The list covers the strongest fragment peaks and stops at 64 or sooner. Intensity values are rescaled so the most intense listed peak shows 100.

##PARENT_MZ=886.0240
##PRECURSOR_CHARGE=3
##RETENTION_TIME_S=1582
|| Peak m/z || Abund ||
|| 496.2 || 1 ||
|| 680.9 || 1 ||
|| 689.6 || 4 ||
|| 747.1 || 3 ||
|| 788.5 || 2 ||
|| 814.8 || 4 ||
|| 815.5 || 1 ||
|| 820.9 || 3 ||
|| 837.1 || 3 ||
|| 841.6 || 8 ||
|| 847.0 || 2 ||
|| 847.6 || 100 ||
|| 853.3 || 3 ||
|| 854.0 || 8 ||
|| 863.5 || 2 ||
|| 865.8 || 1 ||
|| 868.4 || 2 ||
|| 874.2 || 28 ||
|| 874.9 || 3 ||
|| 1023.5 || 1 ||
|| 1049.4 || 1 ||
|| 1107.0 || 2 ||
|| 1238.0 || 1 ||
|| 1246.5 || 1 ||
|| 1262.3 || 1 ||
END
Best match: ETNVS[+79.9663]KEDT[+79.9663]DQEEKASNEDVTK [medium]; alternatively ET[+79.9663]NVSKEDT[+79.9663]DQEEKASNEDVTK [very low]
Same sequence; the site is what is uncertain.
Species: Mus musculus; Observed mass: 2655.050 Da
Peaks accounted for (best match):
y13++	747.1
b7	868.4

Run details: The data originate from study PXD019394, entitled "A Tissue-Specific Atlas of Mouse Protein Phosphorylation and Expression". Biological source: Mus musculus. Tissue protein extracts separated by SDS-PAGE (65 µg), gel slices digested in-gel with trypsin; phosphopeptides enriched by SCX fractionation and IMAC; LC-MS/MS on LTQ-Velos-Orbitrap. The sample: run type: fraction series; material: testis; extract: phosphopeptides, SCX-IMAC enrichment; fraction: 9. Proteins were cut into peptides with trypsin. Ions fragmented via CID. The fragment scans are low resolution (about ±0.5 m/z).